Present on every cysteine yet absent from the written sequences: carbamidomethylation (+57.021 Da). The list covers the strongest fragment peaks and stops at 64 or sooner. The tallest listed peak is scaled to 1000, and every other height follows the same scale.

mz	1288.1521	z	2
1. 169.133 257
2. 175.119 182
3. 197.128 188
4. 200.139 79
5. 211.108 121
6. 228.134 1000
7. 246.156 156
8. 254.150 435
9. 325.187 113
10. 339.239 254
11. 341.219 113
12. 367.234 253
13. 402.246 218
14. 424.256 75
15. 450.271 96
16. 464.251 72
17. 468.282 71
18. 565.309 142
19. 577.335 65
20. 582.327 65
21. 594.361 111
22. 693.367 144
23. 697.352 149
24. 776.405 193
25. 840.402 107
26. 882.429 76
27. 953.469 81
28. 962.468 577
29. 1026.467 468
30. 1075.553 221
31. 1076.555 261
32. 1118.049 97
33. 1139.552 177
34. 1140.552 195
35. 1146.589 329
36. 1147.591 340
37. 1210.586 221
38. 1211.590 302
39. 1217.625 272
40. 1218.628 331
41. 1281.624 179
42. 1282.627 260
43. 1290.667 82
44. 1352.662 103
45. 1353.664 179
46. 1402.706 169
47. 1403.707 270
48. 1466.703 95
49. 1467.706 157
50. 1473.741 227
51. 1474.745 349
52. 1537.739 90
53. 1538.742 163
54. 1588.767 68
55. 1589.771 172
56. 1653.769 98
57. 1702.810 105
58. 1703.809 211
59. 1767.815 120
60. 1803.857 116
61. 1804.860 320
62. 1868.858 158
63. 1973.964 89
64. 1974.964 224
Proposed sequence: LNIPVGLTNDANAAAIGEM(ox)QYGVAR picked at isotope +1 - probable, 90%
Modifications: oxidation on M19
Formula: C110H180N32O37S
Matched intensity: 86%
Backbone bonds with an ion: 16 of 24
Precursor neutral mass: 2574.290 Da (M+1 peak)
Order not shown by the fragments: L1-N2, P4-G6, L7-D10, G17-E18, G22-V23
Explained peaks: b2 (228.134), y9-CH4SO (962.468), y9 (1026.467), int. PVG (254.150), y15-CH4SO 13C (1474.745), y11-CH4SO 13C (1147.591), y12-CH4SO 13C (1218.628), y11-CH4SO (1146.589), y18-CH4SO 13C (1804.860), y11 13C (1211.590), y12-CH4SO (1217.625), y14-CH4SO 13C (1403.707), y10-CH4SO 13C (1076.555), y12 13C (1282.627), int. IPVG (367.234), y15-CH4SO (1473.741), y20-CH4SO 13C (1974.964), y11 (1210.586), y10-CH4SO (1075.553), y4 (402.246), y17-CH4SO 13C (1703.809), y10 13C (1140.552), y7-CH4SO (776.405), y1 (175.119), y12 (1281.624), y13 13C (1353.664), y10 (1139.552), y16-CH4SO 13C (1589.771), y14-CH4SO (1402.706), y15 13C (1538.742), y14 13C (1467.706), y2 (246.156), y6 (693.367), y5 (565.309), b2-NH3 (211.108), y18-CH4SO (1803.857), int. NIP (325.187), b3 (341.219), b6 (594.361), y7 (840.402), y17-CH4SO (1702.810), y13 (1352.662), y14 (1466.703), y15 (1537.739), y20-CH4SO (1973.964), a2 (200.139), int. NIPV (424.256), int. PVGLT (468.282), y16-CH4SO (1588.767), b6-NH3 (577.335), int. PVGLTN (582.327)

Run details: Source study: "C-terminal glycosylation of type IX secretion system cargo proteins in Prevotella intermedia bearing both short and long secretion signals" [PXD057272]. The specimen is from Prevotella intermedia ATCC 25611 = DSM 20706. Sample details: strain: ATCC 25611; medium: brain-heart infusion and tryptic soy broth with hemin, vitamin K and cysteine; time: 24 h growth. The proteins had been digested by trypsin. Source instrument: Orbitrap Fusion Lumos.